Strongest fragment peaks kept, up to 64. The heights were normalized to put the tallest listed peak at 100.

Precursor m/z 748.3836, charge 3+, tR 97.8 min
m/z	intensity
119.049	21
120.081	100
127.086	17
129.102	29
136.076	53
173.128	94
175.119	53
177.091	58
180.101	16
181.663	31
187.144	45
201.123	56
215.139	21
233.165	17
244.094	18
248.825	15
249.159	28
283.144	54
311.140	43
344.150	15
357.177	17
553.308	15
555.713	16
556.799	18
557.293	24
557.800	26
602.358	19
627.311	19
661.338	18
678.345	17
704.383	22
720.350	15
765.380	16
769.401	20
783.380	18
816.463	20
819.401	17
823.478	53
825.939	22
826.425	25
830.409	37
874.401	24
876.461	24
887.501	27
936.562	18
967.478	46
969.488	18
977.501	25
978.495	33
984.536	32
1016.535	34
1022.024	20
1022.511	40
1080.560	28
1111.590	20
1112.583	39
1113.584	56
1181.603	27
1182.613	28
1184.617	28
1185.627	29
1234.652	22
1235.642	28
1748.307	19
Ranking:
- SLSGFTNELLTLHGQNDQLR, probability 99%
Protein match: DNA repair protein RecN (recN, P9WHI7)
Location: 123-142
Protein's organism: Mycobacterium tuberculosis
Residues the ladder does not order: S1-L2, S3-F5, N7-E8, G14-Q18
Annotated peaks: y1+ at 175.119, y7+ at 830.409, y8+ at 967.478, y9+ at 1080.560, y10+ at 1181.603, y12++ at 704.383, y14++ at 825.939, y15++ at 876.461, y18++ at 1022.024, b2+ at 201.123, b18++ at 978.495, y5-H2O+ at 627.311, b18-H2O++ at 969.488, a2+ at 173.128, int(NEL) at 357.177, Imm-F at 120.081, y10+ isotope at 1182.613

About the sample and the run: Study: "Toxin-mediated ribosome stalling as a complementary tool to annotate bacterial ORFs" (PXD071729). The sample was sourced from Mycobacterium tuberculosis H37Rv. Protease for the digest: trypsin. What were the spectra measured on? Orbitrap Eclipse.